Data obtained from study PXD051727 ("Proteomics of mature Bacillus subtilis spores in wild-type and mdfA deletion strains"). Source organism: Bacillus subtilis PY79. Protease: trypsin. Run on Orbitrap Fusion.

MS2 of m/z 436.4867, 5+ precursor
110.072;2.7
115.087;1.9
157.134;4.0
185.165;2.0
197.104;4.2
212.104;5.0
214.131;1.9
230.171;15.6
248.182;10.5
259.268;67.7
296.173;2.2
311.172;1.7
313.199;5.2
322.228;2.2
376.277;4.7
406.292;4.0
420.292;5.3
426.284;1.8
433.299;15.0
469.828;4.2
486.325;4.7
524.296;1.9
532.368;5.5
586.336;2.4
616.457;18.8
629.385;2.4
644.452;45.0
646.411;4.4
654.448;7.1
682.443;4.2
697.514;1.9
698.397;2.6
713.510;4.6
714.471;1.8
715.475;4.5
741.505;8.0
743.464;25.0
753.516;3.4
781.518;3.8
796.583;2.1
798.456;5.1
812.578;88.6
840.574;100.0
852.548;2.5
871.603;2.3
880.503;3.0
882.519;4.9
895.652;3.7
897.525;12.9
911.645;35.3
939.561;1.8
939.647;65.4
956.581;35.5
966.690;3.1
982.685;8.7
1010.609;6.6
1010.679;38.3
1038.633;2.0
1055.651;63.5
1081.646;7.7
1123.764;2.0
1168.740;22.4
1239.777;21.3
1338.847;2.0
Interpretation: (tmt)-GK(tmt)PVVAIVGRPNVGK(tmt) (99%)
Modified residues: a TMT 6/10/11-plex tag on the N-terminus, a TMT 6/10/11-plex tag on K2 and a TMT 6/10/11-plex tag on K15; Calculated monoisotopic mass: 2177.3981 Da; Explained intensity: 76%; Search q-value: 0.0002; Protein match: GTPase Der (der, P50743); Protein's organism: Bacillus subtilis; Observed mass: 2177.397 Da
Ion assignments: 376.277 y1+, 433.299 y2+, 532.368 y3+, 646.411 y4+, 743.464 y5+, 956.581 y7+, 1055.651 y8+, 1168.740 y9+, 1239.777 y10+, 1338.847 y11+, 644.452 b2+, 741.505 b3+, 840.574 b4+, 939.647 b5+, 1010.679 b6+, 1123.764 b7+, 629.385 y4-NH3+, 939.561 y7-NH3+, 1038.633 y8-NH3+, 616.457 a2+, 713.510 a3+, 812.578 a4+, 911.645 a5+, 982.685 a6+, 212.104 internal PN, 214.131 internal GR, 311.172 internal PNV, 313.199 internal VGR, 426.284 internal IVGR, 230.171 cleaved tag